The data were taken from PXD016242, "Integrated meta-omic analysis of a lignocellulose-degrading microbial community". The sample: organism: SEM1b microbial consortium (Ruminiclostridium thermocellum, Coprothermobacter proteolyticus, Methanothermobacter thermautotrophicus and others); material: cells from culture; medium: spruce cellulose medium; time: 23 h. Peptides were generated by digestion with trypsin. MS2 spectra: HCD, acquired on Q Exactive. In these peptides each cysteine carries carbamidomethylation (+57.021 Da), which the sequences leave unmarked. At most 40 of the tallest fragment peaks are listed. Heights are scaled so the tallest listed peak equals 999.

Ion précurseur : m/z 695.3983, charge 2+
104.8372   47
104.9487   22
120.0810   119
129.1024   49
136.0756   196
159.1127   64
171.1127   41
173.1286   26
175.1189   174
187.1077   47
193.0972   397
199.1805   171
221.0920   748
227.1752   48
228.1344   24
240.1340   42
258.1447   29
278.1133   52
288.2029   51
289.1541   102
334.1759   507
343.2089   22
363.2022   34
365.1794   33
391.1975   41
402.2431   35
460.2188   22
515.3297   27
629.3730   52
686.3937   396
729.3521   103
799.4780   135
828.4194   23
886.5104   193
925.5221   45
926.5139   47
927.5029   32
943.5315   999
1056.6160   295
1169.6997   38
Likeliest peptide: GYLIGSIGNNILR
Confidence: 0.99
Also possible: none found
PTMs: none; Calculated monoisotopic mass: 1388.7776 Da; Mass error: +3.2 ppm; Matched intensity: 84%; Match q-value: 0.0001; Protein: Acetylornithine aminotransferase (argD, A3DGK8); Residues: 360-372; Protein's organism: Acetivibrio thermocellus; Precursor neutral mass: 1388.782 Da
Explained peaks:
ion	m/z
imm(Y)	136.08
internal-IG	171.11
y1	175.12
a2	193.10
internal-LI-CO	199.18
b2	221.09
internal-LI	227.18
internal-NI	228.13
internal-IGS-H2O	240.13
internal-IGS	258.14
y2	288.20
b3	334.18
y4	515.33
y5	629.37
y6	686.39
y7	799.48
y8	886.51
y9-H2O	925.52
y9-NH3	926.51
y9	943.53
y10	1056.62
y11	1169.70